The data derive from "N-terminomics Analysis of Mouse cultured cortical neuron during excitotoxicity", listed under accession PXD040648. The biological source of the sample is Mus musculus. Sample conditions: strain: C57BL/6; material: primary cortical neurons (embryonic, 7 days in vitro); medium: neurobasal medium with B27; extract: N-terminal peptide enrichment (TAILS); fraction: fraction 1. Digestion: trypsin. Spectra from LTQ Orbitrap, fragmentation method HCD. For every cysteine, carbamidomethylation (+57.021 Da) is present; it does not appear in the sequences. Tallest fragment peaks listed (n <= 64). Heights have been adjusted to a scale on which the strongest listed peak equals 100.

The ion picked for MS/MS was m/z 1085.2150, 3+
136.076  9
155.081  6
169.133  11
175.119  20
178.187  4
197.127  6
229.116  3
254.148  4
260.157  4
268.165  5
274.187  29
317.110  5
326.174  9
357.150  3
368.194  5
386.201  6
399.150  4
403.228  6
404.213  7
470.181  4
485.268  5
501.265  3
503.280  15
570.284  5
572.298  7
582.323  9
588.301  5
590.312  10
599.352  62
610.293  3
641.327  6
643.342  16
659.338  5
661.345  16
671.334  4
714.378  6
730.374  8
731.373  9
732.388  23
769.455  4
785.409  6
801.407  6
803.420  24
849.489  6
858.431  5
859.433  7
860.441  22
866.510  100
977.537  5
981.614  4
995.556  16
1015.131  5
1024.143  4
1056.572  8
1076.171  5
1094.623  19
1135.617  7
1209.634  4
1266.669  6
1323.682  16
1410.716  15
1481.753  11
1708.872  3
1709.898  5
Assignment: (me2+4)-TQGSVSAAAGPVGGGGGAMGGLASGGDVEPGLPVEVR 0.40
Measured neutral mass: 3252.623 Da
Fragment annotation:
- int GP, 155.081
- int PV-CO, 169.133
- y1, 175.119
- int PV, 197.127
- int VE, 229.116
- int GPV, 254.148
- int PGL, 268.165
- y2, 274.187
- int SGGD, 317.110
- int PVGGG, 368.194
- y3-NH3, 386.201
- y3, 403.228
- y4-NH3, 485.268
- y5-NH3, 582.323
- y5, 599.352
- y15-H2O^2, 732.388
- y7, 769.455
- y8-NH3, 849.489
- y8, 866.510
- y9-H2O, 977.537
- y9, 995.556
- y10, 1094.623
- y11, 1209.634
- y12, 1266.669
- y13, 1323.682
- y14, 1410.716
- y15, 1481.753
- y18, 1708.872